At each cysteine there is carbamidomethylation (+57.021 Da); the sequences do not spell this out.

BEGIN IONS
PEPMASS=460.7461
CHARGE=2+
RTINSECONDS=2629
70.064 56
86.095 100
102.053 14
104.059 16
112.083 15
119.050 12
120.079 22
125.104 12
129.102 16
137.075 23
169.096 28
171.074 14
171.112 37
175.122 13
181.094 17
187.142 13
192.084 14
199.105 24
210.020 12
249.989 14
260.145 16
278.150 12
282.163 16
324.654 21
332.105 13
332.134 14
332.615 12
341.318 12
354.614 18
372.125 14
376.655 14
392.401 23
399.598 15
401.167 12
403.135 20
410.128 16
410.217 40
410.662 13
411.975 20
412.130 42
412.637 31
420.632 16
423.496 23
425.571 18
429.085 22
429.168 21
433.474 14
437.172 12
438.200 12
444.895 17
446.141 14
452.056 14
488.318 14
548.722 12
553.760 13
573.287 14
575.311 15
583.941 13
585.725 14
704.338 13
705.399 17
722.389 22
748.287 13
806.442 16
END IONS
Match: TPFSEIAR 90%
Mods: none
Elemental formula: C41H65N11O13
Theoretical neutral mass: 919.4763 Da
Mass error: +1.4 ppm
Explained intensity: 29%
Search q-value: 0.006
What each peak is:
immonium P	70.064
immonium L/I	86.095
immonium E	102.053
immonium F	120.079
a2	171.112
y1	175.122
b2-H2O	181.094
b2	199.105
y7^2	410.217
y5	575.311
y6	722.389

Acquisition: In terms of species, the sample is from Haloferax mediterranei ATCC 33500. Sample conditions: strain: R-4 (ATCC 33500); material: membrane fraction (detergent micelles); genotype: wild type; treatment: anaerobic with 50 mM nitrate (denitrifying); time: 6 days anaerobic incubation; medium: 20% salt water with 0.5% yeast extract; extract: Triton X-100 solubilised membrane proteins; method: reversed-phase peptide LC, positive ESI QTOF, Auto MS/MS. Protease used: trypsin. Peptides were fragmented with CID.